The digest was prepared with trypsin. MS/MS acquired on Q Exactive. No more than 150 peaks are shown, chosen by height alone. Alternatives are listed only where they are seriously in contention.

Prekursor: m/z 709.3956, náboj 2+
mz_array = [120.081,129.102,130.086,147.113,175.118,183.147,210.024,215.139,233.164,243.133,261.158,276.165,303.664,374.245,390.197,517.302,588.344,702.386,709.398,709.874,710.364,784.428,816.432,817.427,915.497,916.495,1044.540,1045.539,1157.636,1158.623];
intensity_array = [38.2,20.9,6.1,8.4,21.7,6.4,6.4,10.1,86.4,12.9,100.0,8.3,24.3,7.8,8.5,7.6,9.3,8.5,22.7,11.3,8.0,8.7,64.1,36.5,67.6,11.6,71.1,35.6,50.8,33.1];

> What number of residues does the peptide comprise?
It contains 12 residues.

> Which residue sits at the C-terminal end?
R, that is, arginine.

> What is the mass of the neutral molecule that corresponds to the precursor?
Evaluating 2 × (m/z − 1.00728) gives 1416.777 Da.

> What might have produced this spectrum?
#1 IFIEVNNAQLTR [firm, 99%]

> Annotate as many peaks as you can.
175.118: y1, 276.165: y2, 517.302: y4, 588.344: y5, 702.386: y6, 816.432: y7, 915.497: y8, 1044.540: y9, 261.158: b2, 374.245: b3, 233.164: a2, 215.139: int LT, 243.133: int IE, 390.197: int FIE, 120.081: immonium F, 916.495: y8 13C, 1045.539: y9 13C